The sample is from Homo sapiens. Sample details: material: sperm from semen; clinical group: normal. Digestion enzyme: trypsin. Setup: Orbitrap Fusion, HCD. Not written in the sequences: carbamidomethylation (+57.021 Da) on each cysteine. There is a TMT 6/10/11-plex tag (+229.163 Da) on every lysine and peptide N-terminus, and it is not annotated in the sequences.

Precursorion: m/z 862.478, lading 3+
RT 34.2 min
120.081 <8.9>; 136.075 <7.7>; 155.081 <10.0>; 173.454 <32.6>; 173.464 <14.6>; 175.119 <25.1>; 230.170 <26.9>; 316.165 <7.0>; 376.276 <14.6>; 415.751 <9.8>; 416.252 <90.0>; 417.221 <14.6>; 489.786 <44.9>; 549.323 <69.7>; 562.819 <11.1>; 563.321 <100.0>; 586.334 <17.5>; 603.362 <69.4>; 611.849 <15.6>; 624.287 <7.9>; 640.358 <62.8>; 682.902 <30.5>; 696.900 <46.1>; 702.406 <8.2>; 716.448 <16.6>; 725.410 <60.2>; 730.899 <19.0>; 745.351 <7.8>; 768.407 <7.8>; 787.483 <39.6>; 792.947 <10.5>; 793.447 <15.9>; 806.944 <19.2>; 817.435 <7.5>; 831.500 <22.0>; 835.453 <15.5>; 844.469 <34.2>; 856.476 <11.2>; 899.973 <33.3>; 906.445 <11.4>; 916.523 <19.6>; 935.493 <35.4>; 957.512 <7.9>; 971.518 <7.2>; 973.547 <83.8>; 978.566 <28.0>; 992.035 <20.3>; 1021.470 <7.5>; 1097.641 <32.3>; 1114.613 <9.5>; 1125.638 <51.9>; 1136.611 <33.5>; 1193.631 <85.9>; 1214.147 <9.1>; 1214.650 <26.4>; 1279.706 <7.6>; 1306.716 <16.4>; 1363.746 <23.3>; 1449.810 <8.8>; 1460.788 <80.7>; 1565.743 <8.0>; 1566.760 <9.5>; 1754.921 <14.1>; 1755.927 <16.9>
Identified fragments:
| m/z | ion |
|---|---|
| 120.08 | imm. F |
| 136.08 | imm. Y |
| 155.08 | int. PG |
| 175.12 | y1+ |
| 230.17 | tag ion |
| 316.17 | int. PAF |
| 416.25 | b3++ |
| 489.79 | b4++ |
| 563.32 | b5++ |
| 586.33 | y5-NH3+ |
| 603.36 | y5+ |
| 611.85 | b6++ |
| 640.36 | b7++ |
| 696.90 | b8++ |
| 716.45 | y6+ |
| 725.41 | b9++ |
| 730.90 | y14++ |
| 787.48 | y7+ |
| 806.94 | b10++ |
| 831.50 | b3+ |
| 835.45 | b11++ |
| 856.48 | parent-H2O+++ |
| 899.97 | b12++ |
| 916.52 | y8+ |
| 935.49 | b13++ |
| 973.55 | y9+ |
| 978.57 | b4+ |
| 992.04 | b14++ |
| 1097.64 | a5+ |
| 1125.64 | b5+ |
| 1136.61 | y10+ |
| 1193.63 | y11+ |
| 1279.71 | b7+ |
| 1306.72 | y12+ |
| 1363.75 | y13+ |
| 1449.81 | b9+ |
| 1460.79 | y14+ |
| 1754.92 | y16+ |
| 1755.93 | y16+ isotope |
Candidates:
  EKDFFPGLGYGEAIPAFLR, probability 98%
PTMs: only the fixed ones | Intensity explained: 77% | Cleavages seen: 13 of 18 | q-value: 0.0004 | Order not fixed by the main ion series: E1-D3, P15-L18